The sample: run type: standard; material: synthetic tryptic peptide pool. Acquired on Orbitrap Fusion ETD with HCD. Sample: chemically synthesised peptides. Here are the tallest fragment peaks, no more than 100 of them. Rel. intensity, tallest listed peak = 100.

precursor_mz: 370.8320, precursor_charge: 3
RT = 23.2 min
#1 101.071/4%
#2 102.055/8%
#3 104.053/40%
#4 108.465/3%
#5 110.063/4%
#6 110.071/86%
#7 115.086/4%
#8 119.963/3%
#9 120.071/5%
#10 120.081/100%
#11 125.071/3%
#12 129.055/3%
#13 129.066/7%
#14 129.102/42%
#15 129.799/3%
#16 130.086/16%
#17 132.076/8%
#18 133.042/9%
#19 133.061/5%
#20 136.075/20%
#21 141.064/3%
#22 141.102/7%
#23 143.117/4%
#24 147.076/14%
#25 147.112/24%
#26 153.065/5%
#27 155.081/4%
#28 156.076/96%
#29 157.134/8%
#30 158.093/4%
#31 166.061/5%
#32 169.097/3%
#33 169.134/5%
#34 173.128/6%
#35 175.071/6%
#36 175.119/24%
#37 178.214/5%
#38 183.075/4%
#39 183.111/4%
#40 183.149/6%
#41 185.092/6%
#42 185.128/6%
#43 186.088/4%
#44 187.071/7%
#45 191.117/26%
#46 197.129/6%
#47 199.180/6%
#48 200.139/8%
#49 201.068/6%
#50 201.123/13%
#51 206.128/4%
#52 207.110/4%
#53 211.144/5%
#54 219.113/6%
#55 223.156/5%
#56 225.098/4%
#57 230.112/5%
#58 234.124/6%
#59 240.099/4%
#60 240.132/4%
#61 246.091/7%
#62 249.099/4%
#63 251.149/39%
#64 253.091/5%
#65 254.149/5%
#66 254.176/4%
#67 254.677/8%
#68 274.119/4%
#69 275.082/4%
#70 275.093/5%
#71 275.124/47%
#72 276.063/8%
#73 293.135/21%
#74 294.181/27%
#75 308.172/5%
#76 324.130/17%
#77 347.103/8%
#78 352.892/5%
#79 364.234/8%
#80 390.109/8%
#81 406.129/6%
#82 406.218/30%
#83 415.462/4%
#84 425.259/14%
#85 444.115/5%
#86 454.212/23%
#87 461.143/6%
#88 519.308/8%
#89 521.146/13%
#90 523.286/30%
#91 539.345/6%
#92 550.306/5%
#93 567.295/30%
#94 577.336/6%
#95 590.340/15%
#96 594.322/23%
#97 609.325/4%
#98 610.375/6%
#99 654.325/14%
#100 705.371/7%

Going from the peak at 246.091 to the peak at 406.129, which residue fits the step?
Gap: 160.038 | Match: cysteine (C) with carbamidomethylation | Residue mass: 160.031

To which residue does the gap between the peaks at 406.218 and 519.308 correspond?
The separation is 113.090, consistent with leucine or isoleucine (L/I) at residue mass 113.084.

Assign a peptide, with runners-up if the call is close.
* MNC[+57.0215]DALLHH (confidence 0.99)

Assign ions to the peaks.
y_1 (156.076), y_2 (293.135), y_3 (406.218), y_4 (519.308), y_5 (590.340), y_6 (705.371), b_2 (246.091), b_3 (406.129), b_4 (521.146), y_2-H2O (275.124), int C[+57.0215]DA (347.103), int LLH (364.234), int NC[+57.0215]D (390.109), int NC[+57.0215]DA (461.143), immonium M (104.053), immonium H (110.071), immonium C(cam) (133.042)

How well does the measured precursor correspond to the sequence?
theoretical_mz=370.8322; error=-0.4 ppm.

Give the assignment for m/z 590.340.
The ion y_5 gives the peak at m/z 590.340; it corresponds to the last 5 residues (ALLHH), charge 1+.